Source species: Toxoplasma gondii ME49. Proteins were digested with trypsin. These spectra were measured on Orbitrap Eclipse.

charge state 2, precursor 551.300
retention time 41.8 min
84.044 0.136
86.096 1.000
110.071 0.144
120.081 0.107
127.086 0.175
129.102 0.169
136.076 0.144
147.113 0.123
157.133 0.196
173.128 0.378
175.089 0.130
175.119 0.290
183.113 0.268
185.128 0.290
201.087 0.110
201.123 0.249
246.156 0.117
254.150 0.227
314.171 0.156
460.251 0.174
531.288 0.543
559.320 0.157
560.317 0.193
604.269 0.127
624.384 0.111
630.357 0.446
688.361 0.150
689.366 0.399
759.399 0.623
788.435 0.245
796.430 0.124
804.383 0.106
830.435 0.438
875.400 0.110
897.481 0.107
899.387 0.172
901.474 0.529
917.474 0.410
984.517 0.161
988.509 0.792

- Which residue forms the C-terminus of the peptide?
  Arginine, R.

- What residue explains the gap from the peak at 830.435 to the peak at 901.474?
  Between the peaks lies a gap of 71.039, matching alanine (A), for which the residue mass is 71.037.

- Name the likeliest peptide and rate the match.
  LSAAEVAAVDR
Est. probability: 0.99
Other candidates: none

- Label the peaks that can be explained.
  84.044 → Imm-E-H2O
86.096 → Imm-L/I
173.128 → a2
175.119 → y1
183.113 → b2-H2O
201.087 → int AE
201.123 → b2
254.150 → b3-H2O
460.251 → y4
531.288 → y5
630.357 → y6
759.399 → y7
830.435 → y8
901.474 → y9
988.509 → y10

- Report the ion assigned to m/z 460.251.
  Identity of m/z 460.251: y4 - the last 4 residues (AVDR), charge 1+.

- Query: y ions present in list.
  y1, y4, y5, y6, y7, y8, y9 and y10.

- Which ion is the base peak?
  The ion Imm-L/I accounts for m/z 86.096: the immonium ion of leucine or isoleucine.

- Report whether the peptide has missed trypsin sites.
  No site was missed.